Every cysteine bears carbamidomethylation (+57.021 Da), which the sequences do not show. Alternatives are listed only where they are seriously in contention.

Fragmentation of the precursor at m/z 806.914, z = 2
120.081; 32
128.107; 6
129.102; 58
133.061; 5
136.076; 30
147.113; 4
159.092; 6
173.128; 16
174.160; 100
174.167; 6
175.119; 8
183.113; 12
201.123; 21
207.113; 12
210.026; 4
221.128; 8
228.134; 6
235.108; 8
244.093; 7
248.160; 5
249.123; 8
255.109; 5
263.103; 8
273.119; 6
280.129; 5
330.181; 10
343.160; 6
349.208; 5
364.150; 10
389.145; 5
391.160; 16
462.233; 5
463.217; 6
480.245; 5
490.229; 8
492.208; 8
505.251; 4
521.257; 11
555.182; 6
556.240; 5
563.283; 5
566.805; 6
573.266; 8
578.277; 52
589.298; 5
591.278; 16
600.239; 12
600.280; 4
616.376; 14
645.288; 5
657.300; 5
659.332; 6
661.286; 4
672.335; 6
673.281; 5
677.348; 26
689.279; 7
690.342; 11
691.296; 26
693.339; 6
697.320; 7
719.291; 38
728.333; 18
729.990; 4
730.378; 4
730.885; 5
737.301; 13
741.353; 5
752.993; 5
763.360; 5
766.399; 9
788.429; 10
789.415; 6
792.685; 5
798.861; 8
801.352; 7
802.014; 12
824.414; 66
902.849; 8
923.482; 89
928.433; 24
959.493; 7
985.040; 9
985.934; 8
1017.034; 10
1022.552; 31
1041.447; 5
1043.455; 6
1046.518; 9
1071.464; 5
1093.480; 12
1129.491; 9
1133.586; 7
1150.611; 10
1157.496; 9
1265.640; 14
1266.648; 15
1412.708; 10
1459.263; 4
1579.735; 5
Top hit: VTFDQVVFVGGDTTK, high, 99%
Mods: none; Monoisotopic mass: 1611.8144 Da; Explained intensity: 49%; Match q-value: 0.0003; Stretches of unproven order: V1-T2, G11-D12
What each peak is:
  120.08 imm(F)
  129.10 y1-18
  147.11 y1
  173.13 a2
  183.11 b2-18
  201.12 b2
  248.16 y2
  330.18 b3-18
  343.16 int(DQV)
  349.21 y3
  364.15 int(TFD)
  391.16 int(FDQ)
  463.22 b4
  490.23 int(FDQV)
  492.21 int(TFDQ)
  521.26 y5
  563.28 a5
  566.81 y11-18^2
  573.27 b5-18
  578.28 y6
  591.28 b5
  659.33 y7-18
  672.34 b6-18
  677.35 y7
  690.34 b6
  789.42 b7
  824.41 y8
  923.48 y9
  1022.55 y10
  1133.59 y11-17
  1150.61 y11
  1265.64 y12
  1266.65 y12 13C
  1412.71 y13

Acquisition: Enzyme used for proteolysis: trypsin. Source instrument: Q Exactive HF.